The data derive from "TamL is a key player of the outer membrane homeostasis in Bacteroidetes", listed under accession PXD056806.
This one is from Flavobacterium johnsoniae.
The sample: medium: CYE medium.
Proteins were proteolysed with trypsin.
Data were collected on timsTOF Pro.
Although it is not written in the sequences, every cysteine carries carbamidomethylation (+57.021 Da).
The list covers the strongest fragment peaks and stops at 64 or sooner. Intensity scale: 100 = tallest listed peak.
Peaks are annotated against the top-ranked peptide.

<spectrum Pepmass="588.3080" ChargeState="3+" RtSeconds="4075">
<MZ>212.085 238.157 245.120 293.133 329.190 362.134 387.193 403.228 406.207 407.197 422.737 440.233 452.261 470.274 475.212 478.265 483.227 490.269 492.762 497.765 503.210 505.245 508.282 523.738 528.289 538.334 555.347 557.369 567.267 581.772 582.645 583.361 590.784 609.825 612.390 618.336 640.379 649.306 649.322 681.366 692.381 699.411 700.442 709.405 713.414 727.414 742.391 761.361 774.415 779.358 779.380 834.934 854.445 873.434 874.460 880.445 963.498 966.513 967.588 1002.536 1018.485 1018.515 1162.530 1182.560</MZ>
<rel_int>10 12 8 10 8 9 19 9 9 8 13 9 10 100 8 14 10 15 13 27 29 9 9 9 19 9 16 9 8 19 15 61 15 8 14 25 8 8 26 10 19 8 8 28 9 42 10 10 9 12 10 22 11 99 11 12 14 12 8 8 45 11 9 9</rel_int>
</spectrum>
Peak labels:
649.322 y5
873.434 y7 +Q[-17.0265]L
590.784 y10(2+) +GSY
470.274 b4
583.361 b5 +I
640.379 b6 +G
727.414 b7 +S
387.193 y3-H2O
1018.485 y8-H2O
1162.530 y10-H2O
581.772 y10-H2O(2+)
452.261 b4-H2O
709.405 b7-H2O
329.190 a3
612.390 a6
362.134 SYQ[-17.0265] internal
Likeliest peptide: RAELIGSYQ[-17.0265]LPFEEK (prob. 0.40) / anything else (prob. 0.60)
Neutral mass: 1761.902 Da